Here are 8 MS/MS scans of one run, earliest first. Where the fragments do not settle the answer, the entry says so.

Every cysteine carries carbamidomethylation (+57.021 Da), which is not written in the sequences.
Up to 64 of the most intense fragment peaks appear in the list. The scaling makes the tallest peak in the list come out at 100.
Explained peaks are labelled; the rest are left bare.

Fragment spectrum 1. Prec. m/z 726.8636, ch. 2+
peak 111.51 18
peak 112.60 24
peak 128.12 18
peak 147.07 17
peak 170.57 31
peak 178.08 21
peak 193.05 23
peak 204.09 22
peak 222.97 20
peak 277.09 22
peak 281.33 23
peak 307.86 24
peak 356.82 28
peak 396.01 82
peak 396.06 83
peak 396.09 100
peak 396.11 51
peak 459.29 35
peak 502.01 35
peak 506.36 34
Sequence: unknown
Observed mass: 1451.713 Da

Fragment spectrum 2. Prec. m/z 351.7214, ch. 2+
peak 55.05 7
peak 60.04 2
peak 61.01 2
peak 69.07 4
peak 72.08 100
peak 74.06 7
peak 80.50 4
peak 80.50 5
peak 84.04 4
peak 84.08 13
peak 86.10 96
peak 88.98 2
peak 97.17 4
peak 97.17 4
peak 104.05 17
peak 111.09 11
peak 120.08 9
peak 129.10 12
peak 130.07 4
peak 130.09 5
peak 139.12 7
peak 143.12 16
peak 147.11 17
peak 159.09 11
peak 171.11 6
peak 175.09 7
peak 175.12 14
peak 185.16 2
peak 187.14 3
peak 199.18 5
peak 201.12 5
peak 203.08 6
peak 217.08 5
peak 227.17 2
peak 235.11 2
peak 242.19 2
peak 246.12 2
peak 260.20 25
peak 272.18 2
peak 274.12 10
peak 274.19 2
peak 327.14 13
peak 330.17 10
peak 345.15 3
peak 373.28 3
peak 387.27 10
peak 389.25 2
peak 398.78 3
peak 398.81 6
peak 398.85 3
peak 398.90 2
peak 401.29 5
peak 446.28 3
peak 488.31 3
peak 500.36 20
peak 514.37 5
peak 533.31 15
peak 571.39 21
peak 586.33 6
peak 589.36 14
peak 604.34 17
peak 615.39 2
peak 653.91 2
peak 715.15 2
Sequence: unidentified
Observed mass: 701.428 Da

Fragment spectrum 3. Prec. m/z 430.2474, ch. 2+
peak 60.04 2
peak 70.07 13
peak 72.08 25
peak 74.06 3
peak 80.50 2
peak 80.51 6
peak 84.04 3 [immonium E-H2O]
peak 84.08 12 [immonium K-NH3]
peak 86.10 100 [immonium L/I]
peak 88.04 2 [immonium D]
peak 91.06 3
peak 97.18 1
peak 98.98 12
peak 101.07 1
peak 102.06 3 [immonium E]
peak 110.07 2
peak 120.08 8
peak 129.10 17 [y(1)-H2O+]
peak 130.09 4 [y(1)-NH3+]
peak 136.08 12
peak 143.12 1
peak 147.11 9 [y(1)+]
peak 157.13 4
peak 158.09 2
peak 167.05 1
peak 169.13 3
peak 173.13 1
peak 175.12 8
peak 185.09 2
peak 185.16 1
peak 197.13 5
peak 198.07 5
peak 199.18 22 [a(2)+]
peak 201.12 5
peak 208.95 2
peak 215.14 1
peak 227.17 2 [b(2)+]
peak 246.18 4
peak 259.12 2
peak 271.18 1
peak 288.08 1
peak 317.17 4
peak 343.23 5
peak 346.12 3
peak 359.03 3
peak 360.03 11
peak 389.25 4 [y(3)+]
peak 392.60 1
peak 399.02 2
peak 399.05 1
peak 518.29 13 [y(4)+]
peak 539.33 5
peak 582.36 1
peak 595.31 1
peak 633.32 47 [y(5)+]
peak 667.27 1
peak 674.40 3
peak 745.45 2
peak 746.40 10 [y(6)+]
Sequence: ILDENKK
Estimated confidence: fair
Other candidates: IIDNEKK (speculative)
The evidence is split between these peptides.
Observed mass: 858.480 Da

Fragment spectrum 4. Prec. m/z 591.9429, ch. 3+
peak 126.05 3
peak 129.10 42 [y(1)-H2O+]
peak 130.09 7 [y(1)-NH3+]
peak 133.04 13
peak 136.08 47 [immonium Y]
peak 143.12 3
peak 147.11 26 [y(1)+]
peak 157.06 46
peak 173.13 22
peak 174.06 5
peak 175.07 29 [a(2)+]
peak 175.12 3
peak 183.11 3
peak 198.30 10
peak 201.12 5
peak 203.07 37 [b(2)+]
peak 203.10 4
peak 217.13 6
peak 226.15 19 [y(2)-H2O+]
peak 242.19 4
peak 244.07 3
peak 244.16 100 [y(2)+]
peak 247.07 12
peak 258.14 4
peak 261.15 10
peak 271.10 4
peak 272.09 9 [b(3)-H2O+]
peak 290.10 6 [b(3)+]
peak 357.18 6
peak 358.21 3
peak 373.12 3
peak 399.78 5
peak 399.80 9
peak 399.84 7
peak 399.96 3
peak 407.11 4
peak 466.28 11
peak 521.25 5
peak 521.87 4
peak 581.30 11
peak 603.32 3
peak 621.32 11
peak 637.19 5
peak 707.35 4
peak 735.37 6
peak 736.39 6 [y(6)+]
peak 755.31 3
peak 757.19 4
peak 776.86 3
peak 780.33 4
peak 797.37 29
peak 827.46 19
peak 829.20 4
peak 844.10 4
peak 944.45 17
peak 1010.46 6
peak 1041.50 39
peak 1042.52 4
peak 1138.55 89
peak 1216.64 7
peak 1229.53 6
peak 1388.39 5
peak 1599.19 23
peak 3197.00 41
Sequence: SDSLDDYNKETYVPK
Estimated confidence: good
Protein's organism: Schistosoma mansoni
Observed mass: 1772.807 Da
Residues whose order the peaks leave open: S1-D2, L4-K9, E10-V13
Another precursor seems to contribute: MDCTEPPFSEDRYK (3+, m/z 592.25): 247.07: b(2)+; 407.11: b(3)+; 466.28: y(3)+; 581.30: y(4)+; 637.19: b(5)+; 797.37: y(6)+; 944.45: y(7)+; 1041.50: y(8)+; 1138.55: y(9)+

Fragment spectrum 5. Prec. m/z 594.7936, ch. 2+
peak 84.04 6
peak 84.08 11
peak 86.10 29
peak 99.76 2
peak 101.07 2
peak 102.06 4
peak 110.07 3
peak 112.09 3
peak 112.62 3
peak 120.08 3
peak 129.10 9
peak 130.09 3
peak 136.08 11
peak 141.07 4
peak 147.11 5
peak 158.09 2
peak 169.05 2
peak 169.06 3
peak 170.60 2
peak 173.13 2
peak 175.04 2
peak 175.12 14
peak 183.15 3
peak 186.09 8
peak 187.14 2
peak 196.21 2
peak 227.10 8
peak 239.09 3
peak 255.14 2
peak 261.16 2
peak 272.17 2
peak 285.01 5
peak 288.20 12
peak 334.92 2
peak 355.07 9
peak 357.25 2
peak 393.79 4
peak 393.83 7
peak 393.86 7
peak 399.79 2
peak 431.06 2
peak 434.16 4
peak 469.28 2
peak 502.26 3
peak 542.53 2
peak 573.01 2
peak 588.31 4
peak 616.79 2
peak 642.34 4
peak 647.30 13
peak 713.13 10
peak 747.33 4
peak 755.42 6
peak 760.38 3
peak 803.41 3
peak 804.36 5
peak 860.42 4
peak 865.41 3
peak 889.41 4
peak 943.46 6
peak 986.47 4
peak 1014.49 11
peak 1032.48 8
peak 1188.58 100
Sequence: not identified
Observed mass: 1187.573 Da

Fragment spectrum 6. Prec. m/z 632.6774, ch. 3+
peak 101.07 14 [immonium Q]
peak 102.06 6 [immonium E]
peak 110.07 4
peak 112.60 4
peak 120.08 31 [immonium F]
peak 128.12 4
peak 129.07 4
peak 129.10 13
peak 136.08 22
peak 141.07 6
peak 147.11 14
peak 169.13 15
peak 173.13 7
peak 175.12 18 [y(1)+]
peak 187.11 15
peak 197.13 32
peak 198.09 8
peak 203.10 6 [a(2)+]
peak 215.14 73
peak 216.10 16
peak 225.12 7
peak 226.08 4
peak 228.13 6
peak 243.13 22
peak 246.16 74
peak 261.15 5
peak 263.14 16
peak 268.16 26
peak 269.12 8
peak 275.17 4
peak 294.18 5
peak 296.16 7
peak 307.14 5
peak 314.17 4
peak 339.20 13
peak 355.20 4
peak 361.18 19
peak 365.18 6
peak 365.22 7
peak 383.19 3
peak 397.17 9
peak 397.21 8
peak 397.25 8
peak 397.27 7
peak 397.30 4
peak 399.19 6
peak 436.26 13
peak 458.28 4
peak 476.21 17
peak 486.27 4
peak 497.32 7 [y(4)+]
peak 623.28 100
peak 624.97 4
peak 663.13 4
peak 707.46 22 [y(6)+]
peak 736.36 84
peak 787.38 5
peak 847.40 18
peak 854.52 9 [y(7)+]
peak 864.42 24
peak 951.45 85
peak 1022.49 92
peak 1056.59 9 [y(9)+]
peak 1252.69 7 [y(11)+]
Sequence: TEQSVVPVSDFPLPPKR
Estimated confidence: fair
Observed mass: 1895.010 Da
Another precursor seems to contribute: ELASQIFDDAR (2+, m/z 632.81): 243.13: b(2)+; 246.16: y(2)+; 314.17: b(3)+; 361.18: y(3)+; 476.21: y(4)+; 623.28: y(5)+; 736.36: y(6)+; 864.42: y(7)+; 951.45: y(8)+; 1022.49: y(9)+

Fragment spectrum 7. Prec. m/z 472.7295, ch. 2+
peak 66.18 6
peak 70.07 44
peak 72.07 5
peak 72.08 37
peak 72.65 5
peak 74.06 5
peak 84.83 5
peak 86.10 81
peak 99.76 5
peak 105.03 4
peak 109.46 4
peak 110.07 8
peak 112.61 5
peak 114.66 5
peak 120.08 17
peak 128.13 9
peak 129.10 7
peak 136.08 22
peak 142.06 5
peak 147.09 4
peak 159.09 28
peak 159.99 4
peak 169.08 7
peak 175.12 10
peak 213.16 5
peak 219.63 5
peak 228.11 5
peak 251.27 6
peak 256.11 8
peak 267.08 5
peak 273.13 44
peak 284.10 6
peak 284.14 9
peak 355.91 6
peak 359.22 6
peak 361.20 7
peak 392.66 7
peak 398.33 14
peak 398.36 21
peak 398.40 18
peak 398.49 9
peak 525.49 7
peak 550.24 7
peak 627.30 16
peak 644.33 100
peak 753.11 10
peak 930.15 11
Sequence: no peptide assigned
Observed mass: 943.444 Da

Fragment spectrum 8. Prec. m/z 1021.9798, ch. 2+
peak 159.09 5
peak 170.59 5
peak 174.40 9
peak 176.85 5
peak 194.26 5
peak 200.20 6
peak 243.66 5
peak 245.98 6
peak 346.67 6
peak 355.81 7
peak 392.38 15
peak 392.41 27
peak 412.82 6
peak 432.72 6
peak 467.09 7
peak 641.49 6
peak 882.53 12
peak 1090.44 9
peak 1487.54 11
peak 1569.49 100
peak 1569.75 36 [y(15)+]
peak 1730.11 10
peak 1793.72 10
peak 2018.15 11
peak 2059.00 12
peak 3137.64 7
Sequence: ERMGSMDVPSTGSVSDFLK
Estimated confidence: tentative
Observed mass: 2041.945 Da

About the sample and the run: Sample source (organism): Schistosoma mansoni. Dissected worm fragments were sonicated, denatured with RapiGest, reduced, alkylated and trypsin-digested; 700 ng of peptides per run were separated over a 90 min gradient on a Q Exactive HF in positive mode with Top16 DDA. Recorded for this sample: material: esophageal fragment of adult worm; time: adult, 45 days after mouse infection. Protein cleavage by trypsin. The mass spectrometer was Q Exactive HF.